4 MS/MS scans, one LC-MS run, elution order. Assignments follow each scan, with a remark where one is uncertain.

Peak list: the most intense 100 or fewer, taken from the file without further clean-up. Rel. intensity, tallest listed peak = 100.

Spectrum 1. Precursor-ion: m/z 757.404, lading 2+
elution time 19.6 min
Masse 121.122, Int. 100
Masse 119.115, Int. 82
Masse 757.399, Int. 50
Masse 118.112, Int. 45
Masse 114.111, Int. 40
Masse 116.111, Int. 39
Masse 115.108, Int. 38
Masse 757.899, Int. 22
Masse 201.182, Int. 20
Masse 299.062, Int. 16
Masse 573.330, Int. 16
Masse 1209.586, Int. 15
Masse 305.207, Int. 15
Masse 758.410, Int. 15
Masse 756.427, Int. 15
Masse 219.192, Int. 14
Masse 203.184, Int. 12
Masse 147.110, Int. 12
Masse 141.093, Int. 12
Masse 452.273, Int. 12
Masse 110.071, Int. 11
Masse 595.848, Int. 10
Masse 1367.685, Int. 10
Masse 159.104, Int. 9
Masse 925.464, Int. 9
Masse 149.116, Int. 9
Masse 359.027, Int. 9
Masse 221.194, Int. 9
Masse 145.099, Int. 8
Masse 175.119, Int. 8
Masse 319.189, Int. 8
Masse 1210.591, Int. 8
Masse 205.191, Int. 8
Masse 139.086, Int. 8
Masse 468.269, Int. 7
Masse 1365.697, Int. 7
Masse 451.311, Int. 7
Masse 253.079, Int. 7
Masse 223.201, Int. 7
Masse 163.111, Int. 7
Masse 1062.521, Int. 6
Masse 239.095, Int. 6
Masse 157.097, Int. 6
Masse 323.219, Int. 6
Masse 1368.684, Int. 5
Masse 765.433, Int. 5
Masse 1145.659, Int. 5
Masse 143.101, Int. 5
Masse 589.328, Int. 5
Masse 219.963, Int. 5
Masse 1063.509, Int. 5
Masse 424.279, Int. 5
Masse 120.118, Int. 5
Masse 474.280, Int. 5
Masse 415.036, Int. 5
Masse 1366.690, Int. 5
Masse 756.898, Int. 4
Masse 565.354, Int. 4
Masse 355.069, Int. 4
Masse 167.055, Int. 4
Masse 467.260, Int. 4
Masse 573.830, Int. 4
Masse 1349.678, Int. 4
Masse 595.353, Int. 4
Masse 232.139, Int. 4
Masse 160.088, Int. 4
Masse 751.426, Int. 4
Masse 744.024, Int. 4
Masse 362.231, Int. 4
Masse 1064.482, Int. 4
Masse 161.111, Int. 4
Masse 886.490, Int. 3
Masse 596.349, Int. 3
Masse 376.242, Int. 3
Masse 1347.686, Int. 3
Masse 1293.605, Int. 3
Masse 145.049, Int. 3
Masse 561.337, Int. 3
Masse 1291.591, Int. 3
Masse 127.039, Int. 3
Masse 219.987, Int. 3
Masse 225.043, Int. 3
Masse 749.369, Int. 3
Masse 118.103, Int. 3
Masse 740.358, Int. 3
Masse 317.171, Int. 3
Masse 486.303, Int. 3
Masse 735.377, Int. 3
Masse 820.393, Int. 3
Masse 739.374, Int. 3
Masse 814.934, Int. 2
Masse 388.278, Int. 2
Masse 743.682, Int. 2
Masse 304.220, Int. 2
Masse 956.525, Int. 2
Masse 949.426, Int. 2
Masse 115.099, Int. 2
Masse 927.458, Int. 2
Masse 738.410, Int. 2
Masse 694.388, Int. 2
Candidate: (itraq8)-FHC(cam)AENK(itraq8)
Estimated probability: 0.75
Fragment assignments: y1 451.311 | y2 565.354 | y3 694.388 | y4 765.433 | y5 925.464 | y6 1062.521 | b1 452.273 | b2 589.328 | b3 749.369 | b4 820.393 | b5 949.426 | b6 1063.509 | a1 424.279 | a2 561.337 | parent^2 757.399 | imm. H 110.071 | tag ion 305.207 | reporter 114.111 | reporter 115.108 | reporter 116.111 | reporter 118.103 | reporter 118.112 | reporter 119.115 | reporter 120.118 | reporter 121.122 | parent^2 iso1 757.899

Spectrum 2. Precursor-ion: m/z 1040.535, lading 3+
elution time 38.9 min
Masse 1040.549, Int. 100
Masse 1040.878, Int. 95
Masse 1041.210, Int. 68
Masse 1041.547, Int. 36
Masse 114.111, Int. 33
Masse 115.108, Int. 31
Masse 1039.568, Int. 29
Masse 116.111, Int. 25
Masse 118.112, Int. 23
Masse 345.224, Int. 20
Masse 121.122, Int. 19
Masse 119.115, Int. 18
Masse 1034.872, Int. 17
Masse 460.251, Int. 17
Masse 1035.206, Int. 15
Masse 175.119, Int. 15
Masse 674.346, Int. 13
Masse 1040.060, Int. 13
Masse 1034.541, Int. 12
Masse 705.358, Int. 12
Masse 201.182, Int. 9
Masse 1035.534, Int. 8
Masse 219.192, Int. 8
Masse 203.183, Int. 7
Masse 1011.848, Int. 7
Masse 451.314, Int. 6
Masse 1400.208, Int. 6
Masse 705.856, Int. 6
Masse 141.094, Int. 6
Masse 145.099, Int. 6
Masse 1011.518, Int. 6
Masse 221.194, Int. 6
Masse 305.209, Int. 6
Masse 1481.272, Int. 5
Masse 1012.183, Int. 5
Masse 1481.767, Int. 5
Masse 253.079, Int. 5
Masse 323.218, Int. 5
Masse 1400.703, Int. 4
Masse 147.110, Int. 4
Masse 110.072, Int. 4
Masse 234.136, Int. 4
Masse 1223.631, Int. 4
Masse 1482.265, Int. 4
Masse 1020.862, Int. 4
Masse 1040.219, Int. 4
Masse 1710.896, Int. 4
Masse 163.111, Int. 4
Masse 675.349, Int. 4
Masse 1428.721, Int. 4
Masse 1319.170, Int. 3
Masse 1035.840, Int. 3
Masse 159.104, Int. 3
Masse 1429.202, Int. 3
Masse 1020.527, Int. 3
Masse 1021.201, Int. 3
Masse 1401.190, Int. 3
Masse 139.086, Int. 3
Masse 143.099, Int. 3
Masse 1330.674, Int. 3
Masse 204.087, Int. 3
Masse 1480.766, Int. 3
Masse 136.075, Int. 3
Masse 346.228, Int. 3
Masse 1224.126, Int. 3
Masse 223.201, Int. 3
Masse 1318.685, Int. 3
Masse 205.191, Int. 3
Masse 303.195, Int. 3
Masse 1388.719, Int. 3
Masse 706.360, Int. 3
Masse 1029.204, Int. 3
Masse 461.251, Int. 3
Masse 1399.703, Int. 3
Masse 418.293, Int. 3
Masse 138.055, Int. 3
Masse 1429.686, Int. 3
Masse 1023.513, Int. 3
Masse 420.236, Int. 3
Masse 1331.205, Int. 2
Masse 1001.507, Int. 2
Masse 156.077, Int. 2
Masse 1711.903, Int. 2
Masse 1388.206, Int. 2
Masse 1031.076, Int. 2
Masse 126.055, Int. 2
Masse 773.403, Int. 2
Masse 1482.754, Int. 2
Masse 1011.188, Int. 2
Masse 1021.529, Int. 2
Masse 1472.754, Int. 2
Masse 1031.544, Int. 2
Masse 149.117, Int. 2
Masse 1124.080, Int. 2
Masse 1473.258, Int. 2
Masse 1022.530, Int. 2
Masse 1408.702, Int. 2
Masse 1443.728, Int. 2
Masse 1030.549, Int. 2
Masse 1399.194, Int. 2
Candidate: (itraq8)-YGGQFP(ox)ARPDNVK(itraq8)FEDVDDVAR
Estimated probability: 0.25
Also possible: (itraq8)-YGGQFPARP(ox)DNVK(itraq8)FEDVDDVAR (confidence 0.05)
The peaks do not settle the modification site.
Fragment assignments under the best match: y1 175.119 | y3 345.224 | y4 460.251 | y6 674.346 | y12 1710.896 | b10^2 705.358 | b16^2 1223.631 | b18^2 1330.674 | b19^2 1388.206 | b7-18 1023.513 | b20-18^2 1428.721 | b20-17^2 1429.202 | parent-18^3 1034.541 | imm. Y 136.075 | reporter 114.111 | reporter 115.108 | reporter 116.111 | reporter 118.112 | reporter 119.115 | reporter 121.122 | y3 iso1 346.228 | y4 iso1 461.251 | y6 iso1 675.349 | b10^2 iso1 705.856 | b10^2 iso2 706.360 | parent-18^3 iso1 1034.872 | parent-18^3 iso2 1035.206 | parent-18^3 iso3 1035.534 | b16^2 iso1 1224.126 | b19^2 iso1 1388.719 | y12 iso1 1711.903

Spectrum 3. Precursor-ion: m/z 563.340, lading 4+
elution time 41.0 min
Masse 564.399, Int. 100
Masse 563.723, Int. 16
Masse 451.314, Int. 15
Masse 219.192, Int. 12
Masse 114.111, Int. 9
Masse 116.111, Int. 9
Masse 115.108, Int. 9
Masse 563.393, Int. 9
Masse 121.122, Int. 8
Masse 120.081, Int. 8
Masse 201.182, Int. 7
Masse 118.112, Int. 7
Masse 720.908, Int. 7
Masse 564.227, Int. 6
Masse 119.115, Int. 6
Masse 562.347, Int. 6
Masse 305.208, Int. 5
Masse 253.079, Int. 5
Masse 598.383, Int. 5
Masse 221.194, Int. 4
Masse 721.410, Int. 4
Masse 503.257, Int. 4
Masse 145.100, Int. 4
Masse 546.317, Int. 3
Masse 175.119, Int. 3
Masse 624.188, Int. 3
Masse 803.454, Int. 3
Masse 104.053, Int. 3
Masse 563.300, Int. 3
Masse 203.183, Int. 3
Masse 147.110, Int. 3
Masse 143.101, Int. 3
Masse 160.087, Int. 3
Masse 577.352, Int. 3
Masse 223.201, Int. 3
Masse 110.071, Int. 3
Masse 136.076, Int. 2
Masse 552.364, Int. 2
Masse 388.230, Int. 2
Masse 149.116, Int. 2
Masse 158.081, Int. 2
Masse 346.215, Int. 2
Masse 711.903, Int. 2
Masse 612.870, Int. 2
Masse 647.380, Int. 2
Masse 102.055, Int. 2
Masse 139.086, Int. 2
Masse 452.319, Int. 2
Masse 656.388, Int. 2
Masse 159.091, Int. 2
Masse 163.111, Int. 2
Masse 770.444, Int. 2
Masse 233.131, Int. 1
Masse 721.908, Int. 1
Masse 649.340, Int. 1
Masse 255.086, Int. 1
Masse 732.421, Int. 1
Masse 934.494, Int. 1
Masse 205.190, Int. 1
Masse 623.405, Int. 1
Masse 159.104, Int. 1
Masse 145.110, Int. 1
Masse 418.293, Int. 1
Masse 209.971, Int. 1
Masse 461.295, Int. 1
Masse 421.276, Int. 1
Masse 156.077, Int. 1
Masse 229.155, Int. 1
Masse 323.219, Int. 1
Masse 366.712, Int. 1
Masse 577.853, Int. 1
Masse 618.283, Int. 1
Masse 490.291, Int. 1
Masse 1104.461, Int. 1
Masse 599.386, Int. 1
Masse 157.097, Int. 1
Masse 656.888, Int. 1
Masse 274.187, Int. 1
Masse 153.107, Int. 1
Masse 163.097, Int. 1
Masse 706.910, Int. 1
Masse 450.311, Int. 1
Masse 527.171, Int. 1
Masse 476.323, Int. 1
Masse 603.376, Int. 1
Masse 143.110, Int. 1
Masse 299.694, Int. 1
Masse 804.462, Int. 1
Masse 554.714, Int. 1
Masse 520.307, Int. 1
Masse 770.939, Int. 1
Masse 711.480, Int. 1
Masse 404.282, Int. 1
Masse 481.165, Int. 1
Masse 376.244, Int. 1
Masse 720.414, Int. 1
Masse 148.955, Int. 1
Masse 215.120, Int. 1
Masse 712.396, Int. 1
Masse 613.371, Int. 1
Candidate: (itraq8)-K(itraq8)TISDASEVLFK(itraq8)
Estimated probability: 0.99
Fragment assignments: y1 451.314 | y2 598.383 | y2^2 299.694 | b3^2 476.323 | b5^2 577.352 | b6^2 612.870 | b7^2 656.388 | b8^2 720.908 | b9^2 770.444 | b7-18^2 647.380 | b8-18^2 711.903 | b8-17^2 712.396 | imm. E 102.055 | reporter 114.111 | reporter 115.108 | reporter 116.111 | reporter 118.112 | reporter 119.115 | reporter 121.122 | y1 iso1 452.319 | b5^2 iso1 577.853 | y2 iso1 599.386 | b6^2 iso1 613.371 | b7^2 iso1 656.888 | b8^2 iso1 721.410 | b8^2 iso2 721.908 | b9^2 iso1 770.939

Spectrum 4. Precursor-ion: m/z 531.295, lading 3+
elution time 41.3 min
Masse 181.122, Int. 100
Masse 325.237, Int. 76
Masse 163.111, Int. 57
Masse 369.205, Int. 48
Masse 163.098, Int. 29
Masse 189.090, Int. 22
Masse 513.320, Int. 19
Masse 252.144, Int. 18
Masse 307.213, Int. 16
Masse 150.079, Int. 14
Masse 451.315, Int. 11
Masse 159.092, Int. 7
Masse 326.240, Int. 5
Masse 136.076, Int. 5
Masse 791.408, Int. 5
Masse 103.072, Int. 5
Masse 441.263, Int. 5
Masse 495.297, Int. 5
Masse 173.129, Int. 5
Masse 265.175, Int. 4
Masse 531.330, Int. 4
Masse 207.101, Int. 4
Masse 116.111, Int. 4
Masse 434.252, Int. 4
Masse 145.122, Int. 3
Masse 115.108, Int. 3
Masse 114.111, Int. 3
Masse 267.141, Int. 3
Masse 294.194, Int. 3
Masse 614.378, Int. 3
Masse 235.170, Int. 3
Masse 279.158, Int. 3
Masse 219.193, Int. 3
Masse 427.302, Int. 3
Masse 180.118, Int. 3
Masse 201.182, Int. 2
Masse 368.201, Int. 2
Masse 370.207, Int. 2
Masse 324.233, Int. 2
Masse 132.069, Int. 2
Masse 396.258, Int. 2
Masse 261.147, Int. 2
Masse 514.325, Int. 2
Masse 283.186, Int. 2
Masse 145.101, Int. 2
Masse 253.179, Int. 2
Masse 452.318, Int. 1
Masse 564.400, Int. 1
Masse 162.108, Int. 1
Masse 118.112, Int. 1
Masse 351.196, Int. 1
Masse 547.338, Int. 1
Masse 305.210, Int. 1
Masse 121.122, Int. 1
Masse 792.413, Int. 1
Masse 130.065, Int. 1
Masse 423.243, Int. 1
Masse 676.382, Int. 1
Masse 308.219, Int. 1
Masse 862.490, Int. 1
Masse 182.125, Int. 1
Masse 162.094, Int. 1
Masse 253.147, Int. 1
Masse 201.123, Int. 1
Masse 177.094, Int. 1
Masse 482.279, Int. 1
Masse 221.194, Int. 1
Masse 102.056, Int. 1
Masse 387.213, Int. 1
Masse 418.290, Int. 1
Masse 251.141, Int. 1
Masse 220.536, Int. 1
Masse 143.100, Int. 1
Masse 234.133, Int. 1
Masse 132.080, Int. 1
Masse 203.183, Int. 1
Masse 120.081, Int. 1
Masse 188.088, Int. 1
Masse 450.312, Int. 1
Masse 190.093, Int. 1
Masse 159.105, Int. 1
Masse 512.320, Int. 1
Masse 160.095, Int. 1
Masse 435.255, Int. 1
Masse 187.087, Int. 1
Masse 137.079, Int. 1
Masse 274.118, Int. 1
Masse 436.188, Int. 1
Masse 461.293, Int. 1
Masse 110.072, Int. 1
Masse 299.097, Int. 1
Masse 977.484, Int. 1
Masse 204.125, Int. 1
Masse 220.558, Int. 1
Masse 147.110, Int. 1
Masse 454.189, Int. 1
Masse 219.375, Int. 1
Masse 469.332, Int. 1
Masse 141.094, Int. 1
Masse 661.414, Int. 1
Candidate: (itraq8)-ELEDWYK(itraq8) isolated at M+1
Estimated probability: 0.85
Fragment assignments: y1 451.315 | y2 614.378 | b1 434.252 | b2 547.338 | b3 676.382 | b4 791.408 | b5 977.484 | imm. E 102.056 | imm. Y 136.076 | imm. W 159.092 | tag ion 305.210 | reporter 114.111 | reporter 115.108 | reporter 116.111 | reporter 118.112 | reporter 121.122 | imm. Y iso1 137.079 | imm. W iso1 160.095 | b1 iso1 435.255 | y1 iso1 452.318 | b4 iso1 792.413

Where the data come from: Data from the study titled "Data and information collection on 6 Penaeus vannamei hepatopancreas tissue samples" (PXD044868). Sample origin: Penaeus vannamei. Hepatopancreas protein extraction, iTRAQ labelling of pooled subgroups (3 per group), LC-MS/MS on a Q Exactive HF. Conditions of this sample: material: hepatopancreas; treatment: white spot syndrome virus infection; time: 12 h post infection. The protein sample was treated with trypsin for digestion. Spectrometer: Q Exactive HF.